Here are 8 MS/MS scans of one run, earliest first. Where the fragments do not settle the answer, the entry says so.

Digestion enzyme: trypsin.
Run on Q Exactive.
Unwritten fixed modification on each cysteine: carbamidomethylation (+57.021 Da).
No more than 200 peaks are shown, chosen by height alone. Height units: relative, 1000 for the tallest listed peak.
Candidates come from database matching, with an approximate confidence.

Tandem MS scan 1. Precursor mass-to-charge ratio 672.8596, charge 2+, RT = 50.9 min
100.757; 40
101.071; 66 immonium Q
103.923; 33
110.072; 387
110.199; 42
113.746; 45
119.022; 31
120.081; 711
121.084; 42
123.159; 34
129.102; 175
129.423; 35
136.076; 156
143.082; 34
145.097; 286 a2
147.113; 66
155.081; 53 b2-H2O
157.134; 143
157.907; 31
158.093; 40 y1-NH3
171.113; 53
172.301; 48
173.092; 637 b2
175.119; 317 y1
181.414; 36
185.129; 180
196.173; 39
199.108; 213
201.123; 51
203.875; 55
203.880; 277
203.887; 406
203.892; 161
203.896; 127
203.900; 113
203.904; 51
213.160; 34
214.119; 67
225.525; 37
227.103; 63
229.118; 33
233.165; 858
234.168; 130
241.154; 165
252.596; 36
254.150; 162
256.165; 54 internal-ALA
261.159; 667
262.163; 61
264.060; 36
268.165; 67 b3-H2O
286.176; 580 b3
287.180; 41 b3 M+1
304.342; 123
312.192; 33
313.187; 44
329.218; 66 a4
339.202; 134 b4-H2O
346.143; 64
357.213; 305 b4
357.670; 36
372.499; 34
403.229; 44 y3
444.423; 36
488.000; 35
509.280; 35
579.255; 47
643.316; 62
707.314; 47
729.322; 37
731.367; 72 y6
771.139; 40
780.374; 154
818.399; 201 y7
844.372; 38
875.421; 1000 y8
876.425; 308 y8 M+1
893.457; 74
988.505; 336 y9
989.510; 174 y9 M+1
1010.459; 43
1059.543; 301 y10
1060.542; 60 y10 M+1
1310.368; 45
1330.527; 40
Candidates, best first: {"TALAIGSAQEVQ[Deamidated]R": "very likely, 95%"}
Chemical formula: C56H97N17O21 | Explained intensity: 42% | Precursor neutral mass: 1343.705 Da

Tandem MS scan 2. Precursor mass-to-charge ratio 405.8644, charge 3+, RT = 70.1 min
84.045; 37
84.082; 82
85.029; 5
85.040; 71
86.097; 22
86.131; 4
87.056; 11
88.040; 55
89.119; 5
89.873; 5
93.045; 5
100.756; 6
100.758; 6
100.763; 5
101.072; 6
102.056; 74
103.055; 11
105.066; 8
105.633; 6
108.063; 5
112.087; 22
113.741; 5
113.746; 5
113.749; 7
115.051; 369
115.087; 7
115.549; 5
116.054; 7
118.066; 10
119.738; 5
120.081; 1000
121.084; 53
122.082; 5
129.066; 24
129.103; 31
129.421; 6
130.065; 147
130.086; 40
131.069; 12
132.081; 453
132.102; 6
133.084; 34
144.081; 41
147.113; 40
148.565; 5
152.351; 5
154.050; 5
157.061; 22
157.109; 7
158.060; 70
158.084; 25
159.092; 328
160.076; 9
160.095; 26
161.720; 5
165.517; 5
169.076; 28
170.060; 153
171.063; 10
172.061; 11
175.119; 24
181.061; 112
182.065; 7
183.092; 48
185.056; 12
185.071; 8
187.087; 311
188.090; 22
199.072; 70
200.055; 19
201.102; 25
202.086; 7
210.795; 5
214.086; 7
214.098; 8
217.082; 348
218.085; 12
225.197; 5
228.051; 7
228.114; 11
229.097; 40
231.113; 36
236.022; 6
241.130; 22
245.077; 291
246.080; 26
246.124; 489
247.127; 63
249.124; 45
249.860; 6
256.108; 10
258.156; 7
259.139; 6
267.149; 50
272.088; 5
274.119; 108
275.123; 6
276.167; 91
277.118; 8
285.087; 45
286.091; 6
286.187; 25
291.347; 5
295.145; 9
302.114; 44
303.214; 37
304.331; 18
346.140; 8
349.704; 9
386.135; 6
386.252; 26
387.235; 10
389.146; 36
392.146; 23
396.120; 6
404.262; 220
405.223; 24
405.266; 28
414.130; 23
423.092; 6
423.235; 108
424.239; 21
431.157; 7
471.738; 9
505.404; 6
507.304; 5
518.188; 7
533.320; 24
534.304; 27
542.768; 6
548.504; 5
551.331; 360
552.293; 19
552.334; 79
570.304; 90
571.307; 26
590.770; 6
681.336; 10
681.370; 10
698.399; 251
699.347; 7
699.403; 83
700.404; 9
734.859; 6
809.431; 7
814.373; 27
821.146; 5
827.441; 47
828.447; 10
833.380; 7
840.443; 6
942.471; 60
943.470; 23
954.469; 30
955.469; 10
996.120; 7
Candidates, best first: unidentified
Precursor neutral mass: 1214.571 Da

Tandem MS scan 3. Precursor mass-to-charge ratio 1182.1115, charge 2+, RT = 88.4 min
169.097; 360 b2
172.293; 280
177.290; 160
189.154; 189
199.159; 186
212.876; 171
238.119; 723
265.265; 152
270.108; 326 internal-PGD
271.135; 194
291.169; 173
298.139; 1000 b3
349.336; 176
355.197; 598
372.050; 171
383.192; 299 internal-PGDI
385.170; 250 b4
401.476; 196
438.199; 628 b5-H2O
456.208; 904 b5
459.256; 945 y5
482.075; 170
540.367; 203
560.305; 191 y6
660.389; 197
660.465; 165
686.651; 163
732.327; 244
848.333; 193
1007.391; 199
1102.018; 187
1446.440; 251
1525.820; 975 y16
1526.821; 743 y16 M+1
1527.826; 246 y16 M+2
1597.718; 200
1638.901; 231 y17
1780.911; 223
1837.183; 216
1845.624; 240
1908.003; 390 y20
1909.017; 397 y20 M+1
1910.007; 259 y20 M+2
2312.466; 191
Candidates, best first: {"PAESAPGDIPDGLLNGVLSTPSGAK": "very likely, 90%"}
Chemical formula: C102H167N27O37 | Explained intensity: 56% | Precursor neutral mass: 2362.208 Da

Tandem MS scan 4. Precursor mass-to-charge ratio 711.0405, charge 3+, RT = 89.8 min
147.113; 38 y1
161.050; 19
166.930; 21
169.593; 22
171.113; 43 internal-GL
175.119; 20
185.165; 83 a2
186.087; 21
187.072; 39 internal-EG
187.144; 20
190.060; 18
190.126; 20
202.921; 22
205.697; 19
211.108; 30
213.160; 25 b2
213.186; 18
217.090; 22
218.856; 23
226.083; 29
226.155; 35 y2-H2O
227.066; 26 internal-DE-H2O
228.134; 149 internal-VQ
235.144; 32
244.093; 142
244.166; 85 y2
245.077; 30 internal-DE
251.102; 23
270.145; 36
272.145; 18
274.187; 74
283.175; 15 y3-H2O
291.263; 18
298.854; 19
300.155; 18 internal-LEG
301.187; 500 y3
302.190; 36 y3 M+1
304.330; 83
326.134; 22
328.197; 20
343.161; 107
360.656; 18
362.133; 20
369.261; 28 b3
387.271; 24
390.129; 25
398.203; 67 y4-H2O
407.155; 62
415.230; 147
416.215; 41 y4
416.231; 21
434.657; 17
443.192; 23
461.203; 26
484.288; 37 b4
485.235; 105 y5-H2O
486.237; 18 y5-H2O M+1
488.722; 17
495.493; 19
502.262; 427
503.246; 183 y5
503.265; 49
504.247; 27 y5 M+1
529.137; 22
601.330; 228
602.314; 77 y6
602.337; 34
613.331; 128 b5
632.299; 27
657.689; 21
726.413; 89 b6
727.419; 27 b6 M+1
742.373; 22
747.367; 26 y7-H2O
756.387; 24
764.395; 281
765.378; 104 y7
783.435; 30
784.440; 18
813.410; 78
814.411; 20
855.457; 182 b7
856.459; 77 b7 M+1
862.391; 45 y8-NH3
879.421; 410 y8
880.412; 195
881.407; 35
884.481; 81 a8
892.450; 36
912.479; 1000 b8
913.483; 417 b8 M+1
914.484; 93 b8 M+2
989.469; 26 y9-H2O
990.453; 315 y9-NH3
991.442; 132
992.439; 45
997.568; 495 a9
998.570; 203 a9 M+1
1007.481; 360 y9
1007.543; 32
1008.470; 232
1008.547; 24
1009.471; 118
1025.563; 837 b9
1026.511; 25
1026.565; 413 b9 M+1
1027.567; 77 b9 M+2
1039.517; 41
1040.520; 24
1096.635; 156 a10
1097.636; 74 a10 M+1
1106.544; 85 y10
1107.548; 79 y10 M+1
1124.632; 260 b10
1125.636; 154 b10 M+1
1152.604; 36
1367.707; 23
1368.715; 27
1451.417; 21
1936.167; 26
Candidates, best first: {"VLRDELEGLVQNYVSN[Deamidated]GPK": "likely, 75%", "VLRDELEGLVQN[Deamidated]YVSNGPK": "long shot, 20%"}
The peaks do not settle the modification site.
Precursor neutral mass: 2130.100 Da

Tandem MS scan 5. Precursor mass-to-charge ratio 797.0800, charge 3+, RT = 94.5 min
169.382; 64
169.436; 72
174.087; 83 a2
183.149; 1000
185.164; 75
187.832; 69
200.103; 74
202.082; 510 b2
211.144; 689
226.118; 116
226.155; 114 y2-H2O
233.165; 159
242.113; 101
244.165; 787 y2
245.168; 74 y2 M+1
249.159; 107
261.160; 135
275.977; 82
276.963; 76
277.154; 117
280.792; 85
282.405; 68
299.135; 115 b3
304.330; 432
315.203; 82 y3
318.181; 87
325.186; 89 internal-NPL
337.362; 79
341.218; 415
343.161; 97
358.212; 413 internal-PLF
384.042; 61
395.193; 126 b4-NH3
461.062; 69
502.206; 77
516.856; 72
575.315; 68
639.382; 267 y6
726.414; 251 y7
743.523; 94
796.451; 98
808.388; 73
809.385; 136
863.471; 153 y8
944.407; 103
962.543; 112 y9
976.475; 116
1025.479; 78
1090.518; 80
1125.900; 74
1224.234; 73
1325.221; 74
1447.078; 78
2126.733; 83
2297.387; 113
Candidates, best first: {"SNPLFLYMAFQNVHSPVQAPK via the M+1 peak": "very likely, 90%"}
Chemical formula: C111H166N28O29S | Explained intensity: 35% | Precursor neutral mass: 2388.218 Da (M+1 peak)

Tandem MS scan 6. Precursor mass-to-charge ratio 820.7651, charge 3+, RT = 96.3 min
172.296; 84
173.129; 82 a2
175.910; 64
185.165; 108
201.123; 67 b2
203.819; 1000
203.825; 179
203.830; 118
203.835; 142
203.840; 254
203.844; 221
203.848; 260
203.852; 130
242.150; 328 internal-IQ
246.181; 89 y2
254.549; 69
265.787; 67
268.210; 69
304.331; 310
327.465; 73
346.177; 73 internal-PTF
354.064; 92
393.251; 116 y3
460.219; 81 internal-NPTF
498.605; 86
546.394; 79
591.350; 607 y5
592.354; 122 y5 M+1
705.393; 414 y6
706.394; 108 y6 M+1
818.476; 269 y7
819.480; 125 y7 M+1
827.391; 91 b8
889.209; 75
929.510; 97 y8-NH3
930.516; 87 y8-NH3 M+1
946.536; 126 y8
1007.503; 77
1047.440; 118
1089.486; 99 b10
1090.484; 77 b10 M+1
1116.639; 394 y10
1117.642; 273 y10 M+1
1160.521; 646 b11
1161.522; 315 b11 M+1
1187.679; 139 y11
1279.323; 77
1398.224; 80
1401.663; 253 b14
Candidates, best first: {"ISDTHSSVFDALAGIQLNPTFVK": "near certain, 99%"}
Chemical formula: C111H174N28O35 | Explained intensity: 57% | Precursor neutral mass: 2459.273 Da

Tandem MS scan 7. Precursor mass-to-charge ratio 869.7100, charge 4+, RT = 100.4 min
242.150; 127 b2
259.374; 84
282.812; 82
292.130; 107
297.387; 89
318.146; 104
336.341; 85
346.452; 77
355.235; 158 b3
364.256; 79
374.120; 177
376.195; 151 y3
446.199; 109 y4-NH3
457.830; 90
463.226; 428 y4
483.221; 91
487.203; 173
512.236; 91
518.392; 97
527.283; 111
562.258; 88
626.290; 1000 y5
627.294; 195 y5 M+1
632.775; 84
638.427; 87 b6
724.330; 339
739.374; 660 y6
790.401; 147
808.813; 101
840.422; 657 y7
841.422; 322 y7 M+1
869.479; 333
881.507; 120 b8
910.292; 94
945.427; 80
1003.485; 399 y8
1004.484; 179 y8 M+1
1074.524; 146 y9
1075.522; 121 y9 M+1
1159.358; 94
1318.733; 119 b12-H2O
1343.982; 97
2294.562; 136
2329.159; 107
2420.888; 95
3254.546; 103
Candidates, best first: {"QILLGIQDLLNDPNIKDPAQAEAYTIYSSNR via the M+2 peak": "very likely, 85%", "none of these": "long shot, 15%"}
Chemical formula: C153H245N41O51 | Explained intensity: 59% | Precursor neutral mass: 3474.811 Da (M+2 peak)

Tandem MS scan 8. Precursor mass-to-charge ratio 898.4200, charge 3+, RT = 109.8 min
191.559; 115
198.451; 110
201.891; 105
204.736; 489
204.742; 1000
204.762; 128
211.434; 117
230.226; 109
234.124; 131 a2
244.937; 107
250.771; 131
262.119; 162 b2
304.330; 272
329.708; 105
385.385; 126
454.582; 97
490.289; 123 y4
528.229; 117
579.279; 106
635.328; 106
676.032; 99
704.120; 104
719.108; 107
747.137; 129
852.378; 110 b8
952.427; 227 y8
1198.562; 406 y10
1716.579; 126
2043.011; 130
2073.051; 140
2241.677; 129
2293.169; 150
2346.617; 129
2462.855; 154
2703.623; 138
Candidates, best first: {"NFSMMGLASGEAGQLFVTDMDTIEK via the M+1 peak": "toss-up, 60%", "none of these": "toss-up, 40%"}
Precursor neutral mass: 2692.238 Da (M+1 peak)